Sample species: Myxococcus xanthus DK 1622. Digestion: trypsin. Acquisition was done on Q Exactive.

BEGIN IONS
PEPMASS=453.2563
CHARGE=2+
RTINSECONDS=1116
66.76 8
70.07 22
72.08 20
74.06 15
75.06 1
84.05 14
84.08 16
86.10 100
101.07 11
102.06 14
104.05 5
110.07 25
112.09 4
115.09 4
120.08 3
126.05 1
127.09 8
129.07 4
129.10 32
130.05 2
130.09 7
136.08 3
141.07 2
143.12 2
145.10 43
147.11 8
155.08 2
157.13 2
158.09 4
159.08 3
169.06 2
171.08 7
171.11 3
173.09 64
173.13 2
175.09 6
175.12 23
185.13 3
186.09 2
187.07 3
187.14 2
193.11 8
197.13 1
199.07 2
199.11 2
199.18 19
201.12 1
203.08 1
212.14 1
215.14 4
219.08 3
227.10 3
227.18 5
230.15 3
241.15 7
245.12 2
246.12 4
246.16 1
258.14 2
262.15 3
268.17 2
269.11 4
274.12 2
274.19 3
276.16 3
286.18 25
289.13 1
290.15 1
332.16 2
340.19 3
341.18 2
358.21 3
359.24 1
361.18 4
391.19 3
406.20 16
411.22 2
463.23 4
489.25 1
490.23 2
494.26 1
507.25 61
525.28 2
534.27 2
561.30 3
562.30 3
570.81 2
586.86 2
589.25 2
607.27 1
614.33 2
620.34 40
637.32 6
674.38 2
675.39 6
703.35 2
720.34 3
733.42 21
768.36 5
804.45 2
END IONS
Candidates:
  TALITGSSR 0.99
PTMs: none; Mass error: +0.3 ppm; Share of listed intensity explained: 58%; Bond coverage: 7 of 8; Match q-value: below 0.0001; Protein match: 3-oxoacyl-(Acyl-carrier-protein) reductase (MXAN_6909, Q1CX50); Protein positions: 9-17; Taxon: Myxococcus xanthus; Residues the ladder does not order: G6-S7
Fragment matches: 86.10: immonium L/I, 173.09: b2, 507.25: y5, 145.10: a2, 620.34: y6, 286.18: b3, 175.12: y1, 733.42: y7, 199.18: internal-LI-CO, 406.20: y4, 74.06: a1, 227.18: internal-LI, 112.09: immonium R-NH3, 158.09: y1-NH3, 215.14: internal-IT, 159.08: internal-TG, 358.21: y7-H2O 2+, 262.15: y2, 185.13: internal-AL, 157.13: internal-AL-CO, 245.12: y2-NH3, 490.23: y5-NH3, 804.45: y8, 268.17: b3-H2O, 332.16: y3-NH3, 141.07: internal-TG-H2O, 187.14: internal-IT-CO, 155.08: b2-H2O, 197.13: internal-IT-H2O, 489.25: y5-H2O